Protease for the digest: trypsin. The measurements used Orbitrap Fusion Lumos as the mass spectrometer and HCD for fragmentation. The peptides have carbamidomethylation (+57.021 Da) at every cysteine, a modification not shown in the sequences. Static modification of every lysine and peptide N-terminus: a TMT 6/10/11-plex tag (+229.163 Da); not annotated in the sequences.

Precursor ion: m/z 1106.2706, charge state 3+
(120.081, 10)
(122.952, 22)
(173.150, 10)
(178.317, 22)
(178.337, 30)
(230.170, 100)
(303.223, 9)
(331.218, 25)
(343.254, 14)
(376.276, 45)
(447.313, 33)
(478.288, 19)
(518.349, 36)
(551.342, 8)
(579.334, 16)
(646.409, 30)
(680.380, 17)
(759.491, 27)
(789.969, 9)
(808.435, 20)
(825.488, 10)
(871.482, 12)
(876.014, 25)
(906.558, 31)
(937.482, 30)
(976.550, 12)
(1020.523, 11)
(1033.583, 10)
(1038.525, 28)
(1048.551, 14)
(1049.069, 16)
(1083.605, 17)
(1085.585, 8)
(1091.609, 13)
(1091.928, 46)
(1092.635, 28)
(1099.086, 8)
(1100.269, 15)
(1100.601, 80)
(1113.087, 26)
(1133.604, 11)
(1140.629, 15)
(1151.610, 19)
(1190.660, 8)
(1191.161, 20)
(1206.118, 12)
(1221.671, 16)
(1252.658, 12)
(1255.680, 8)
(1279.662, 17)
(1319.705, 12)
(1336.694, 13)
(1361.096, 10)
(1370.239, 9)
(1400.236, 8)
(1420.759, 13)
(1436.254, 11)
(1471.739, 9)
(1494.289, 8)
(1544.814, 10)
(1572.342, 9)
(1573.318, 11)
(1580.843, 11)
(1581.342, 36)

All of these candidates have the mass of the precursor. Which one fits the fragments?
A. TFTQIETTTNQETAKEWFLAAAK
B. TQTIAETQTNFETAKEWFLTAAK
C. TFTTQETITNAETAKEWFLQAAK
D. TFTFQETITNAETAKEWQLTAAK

C = TFTTQETITNAETAKEWFLQAAK.

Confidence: 99%
Ion assignments:
230.170	intact tag
1100.601	precursor-NH3^3
376.276	y1
518.349	y3
447.313	y2
906.558	y6
646.409	y4
937.482	b6
1038.525	b7
1092.635	y7
759.491	y5
1113.087	b16^2
331.218	b1
876.014	y11^2
808.435	b5
1191.161	y17^2 isotope
1151.610	b8
478.288	b2
680.380	b4
1083.605	y15^2
1279.662	b18^2
1221.671	y8
579.334	b3
1100.269	precursor-H2O^3
1048.551	b15^2
1206.118	b17^2
1252.658	b9
1020.523	b7-H2O
1133.604	b8-H2O
120.081	imm F
825.488	y10^2
303.223	a1
789.969	y9^2
1190.660	y17^2
551.342	a3
1400.236	b20^2